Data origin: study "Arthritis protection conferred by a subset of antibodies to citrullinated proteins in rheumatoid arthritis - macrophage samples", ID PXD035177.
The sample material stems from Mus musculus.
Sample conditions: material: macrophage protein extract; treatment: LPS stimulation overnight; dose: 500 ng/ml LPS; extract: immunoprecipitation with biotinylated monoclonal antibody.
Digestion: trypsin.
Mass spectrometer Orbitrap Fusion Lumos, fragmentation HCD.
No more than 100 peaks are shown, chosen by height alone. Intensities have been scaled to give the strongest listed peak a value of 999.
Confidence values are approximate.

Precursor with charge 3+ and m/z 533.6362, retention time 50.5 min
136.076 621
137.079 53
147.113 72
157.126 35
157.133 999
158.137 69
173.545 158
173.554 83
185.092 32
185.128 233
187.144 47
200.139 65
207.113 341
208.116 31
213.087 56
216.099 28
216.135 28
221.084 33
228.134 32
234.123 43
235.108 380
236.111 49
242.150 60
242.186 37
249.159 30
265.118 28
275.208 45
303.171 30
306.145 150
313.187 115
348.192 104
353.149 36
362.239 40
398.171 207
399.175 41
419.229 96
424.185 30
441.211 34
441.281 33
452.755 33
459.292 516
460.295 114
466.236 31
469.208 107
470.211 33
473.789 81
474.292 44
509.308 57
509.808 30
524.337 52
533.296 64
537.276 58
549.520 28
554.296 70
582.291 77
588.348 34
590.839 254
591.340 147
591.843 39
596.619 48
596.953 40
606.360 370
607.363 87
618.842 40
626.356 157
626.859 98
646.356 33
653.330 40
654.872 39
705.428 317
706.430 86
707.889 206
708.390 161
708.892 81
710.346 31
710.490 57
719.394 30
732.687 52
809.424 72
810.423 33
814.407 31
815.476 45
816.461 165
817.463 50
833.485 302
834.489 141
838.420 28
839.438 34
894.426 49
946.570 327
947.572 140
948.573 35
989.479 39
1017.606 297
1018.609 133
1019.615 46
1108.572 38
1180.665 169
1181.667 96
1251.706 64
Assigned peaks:
immonium Y: 136.076
immonium Y M+1: 137.079
y1: 147.113
a2: 157.133
a2 M+1: 158.137
internal-PS: 185.092
b2: 185.128
internal-QV-28: 200.139
internal-YA-28: 207.113
internal-YA-28 M+1: 208.116
internal-SK: 216.135
internal-QV: 228.134
internal-YA: 235.108
internal-YA M+1: 236.111
internal-LQ: 242.150
y2: 275.208
internal-AYA: 306.145
internal-ALQ: 313.187
b3: 348.192
y3: 362.239
internal-YAY: 398.171
internal-YAY M+1: 399.175
b4: 419.229
y4-18: 441.281
y4: 459.292
y4 M+1: 460.295
internal-YAYA: 469.208
internal-YAYA M+1: 470.211
y8(2+): 473.789
y8(2+) M+1: 474.292
y9(2+): 509.308
y9(2+) M+1: 509.808
a5: 554.296
b5: 582.291
y5-18: 588.348
y10(2+): 590.839
y10(2+) M+1: 591.340
y10(2+) M+2: 591.843
y5: 606.360
y5 M+1: 607.363
y11(2+): 626.356
y11(2+) M+1: 626.859
b6: 653.330
y6: 705.428
y6 M+1: 706.430
y12(2+): 707.889
y12(2+) M+1: 708.390
y12(2+) M+2: 708.892
y7-18: 815.476
y7-17: 816.461
y7-17 M+1: 817.463
y7: 833.485
y7 M+1: 834.489
y8: 946.570
y8 M+1: 947.572
y8 M+2: 948.573
y9: 1017.606
y9 M+1: 1018.609
y9 M+2: 1019.615
y10: 1180.665
y10 M+1: 1181.667
y11: 1251.706
Top candidate: AIYAYALQVFPSKK (confident)
Calculated mass: 1597.8868 Da
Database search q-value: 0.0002
Organism: Mus musculus
Observed mass: 1597.887 Da
Order not fixed by the main ion series: A1-I2